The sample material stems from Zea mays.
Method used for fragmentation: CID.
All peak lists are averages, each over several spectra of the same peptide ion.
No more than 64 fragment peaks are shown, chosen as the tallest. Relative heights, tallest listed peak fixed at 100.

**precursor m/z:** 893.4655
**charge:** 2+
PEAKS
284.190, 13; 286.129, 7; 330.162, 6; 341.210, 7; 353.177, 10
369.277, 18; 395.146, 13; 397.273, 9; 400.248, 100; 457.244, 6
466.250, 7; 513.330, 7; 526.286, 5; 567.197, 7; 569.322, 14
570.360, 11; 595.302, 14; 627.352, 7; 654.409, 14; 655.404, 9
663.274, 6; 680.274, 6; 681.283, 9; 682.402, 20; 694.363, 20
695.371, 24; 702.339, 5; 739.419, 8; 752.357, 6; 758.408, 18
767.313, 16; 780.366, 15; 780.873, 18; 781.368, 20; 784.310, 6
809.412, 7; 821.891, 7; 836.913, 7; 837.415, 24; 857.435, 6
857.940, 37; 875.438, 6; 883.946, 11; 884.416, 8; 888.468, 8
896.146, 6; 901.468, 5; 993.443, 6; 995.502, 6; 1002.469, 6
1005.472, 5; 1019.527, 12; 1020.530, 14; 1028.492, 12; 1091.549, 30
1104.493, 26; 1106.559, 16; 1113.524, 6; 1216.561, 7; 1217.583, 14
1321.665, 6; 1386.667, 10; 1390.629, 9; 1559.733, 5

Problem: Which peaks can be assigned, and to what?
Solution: 400.248 is y4; 513.330 is y5 +I; 570.360 is y6 +G; 758.408 is y8 +GM; 1104.493 is y11 +GC(cam)Q(deam); 1217.583 is y12 +L; 1559.733 is y16; 780.366 is y16^2; 836.913 is y17^2 +L; 284.190 is b3 +ILG; 397.273 is b4 +L; 569.322 is b6 +GD; 682.402 is b7 +L; 739.419 is b8 +G; 1028.492 is b10 +C(cam)Q(deam); 1216.561 is b12 +GM; 1386.667 is b14 +GI; 369.277 is a4; 654.409 is a7; 341.210 is internal LGLG; 655.404 is a7+i; 780.873 is y16^2+i; 781.368 is y16^2+2i

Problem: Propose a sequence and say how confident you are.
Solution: ILGLGDLGC(cam)Q(deam)GMGIPVGK, probability 0.99

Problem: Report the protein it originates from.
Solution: NADP-dependent malic enzyme, chloroplastic (MOD1, P16243), residues 238 to 255.

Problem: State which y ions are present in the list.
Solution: y4, y5, y6, y8, y11, y12, y16 and y17.

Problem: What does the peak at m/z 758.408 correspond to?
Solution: The ion at m/z 758.408 is y8, corresponding to the last 8 residues (GMGIPVGK), charge 1+.